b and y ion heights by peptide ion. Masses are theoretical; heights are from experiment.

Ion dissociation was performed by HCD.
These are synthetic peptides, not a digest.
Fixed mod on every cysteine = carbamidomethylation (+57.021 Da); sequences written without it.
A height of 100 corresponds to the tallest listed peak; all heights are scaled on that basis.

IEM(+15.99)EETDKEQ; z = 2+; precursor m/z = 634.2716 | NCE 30
> 147.076;58.0 "y1"
> 243.134;100.0 "b2"
> 390.169;34.0 "b3"
> 404.214;25.0 "y3"
> 513.208;60.0 "y8++"
> 519.241;48.0 "y4"
> 620.289;72.0 "y5"
> 749.331;61.0 "y6"
> 878.374;52.0 "y7"
> 1025.409;72.0 "y8"
> 1121.467;19.0 "b9"
> 1154.452;20.0 "y9"

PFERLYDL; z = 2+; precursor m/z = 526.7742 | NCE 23
> 132.102;13.6 "y1"
> 245.128;18.2 "b2"
> 247.129;18.2 "y2"
> 403.713;18.2 "b6++"
> 461.227;100.0 "b7++"
> 643.356;9.1 "b5"
> 679.377;9.1 "y5"
> 806.420;27.3 "b6"
> 808.420;50.0 "y6"
> 921.446;27.3 "b7"
> 955.488;54.5 "y7"

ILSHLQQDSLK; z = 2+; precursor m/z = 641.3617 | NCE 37
> 147.113;90.0 "y1"
> 227.175;38.0 "b2"
> 260.197;24.0 "y2"
> 314.207;4.0 "b3"
> 347.229;44.0 "y3"
> 451.266;39.0 "b4"
> 462.256;27.0 "y4"
> 484.762;64.0 "y8++"
> 511.767;3.0 "b9++"
> 528.278;49.0 "y9++"
> 564.350;26.0 "b5"
> 584.820;22.0 "y10++"
> 590.314;32.0 "y5"
> 692.409;14.0 "b6"
> 718.373;57.0 "y6"
> 820.468;8.0 "b7"
> 831.457;100.0 "y7"
> 935.495;16.0 "b8"
> 968.516;28.0 "y8"
> 1022.527;13.0 "b9"
> 1055.548;55.0 "y9"
> 1168.632;7.0 "y10"

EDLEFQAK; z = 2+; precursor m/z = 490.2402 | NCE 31
> 147.113;23.0 "y1"
> 218.150;44.0 "y2"
> 245.077;24.0 "b2"
> 346.208;18.0 "y3"
> 358.161;6.0 "b3"
> 368.205;2.0 "y6++"
> 493.277;100.0 "y4"
> 622.320;78.0 "y5"
> 735.404;31.0 "y6"
> 850.430;13.0 "y7"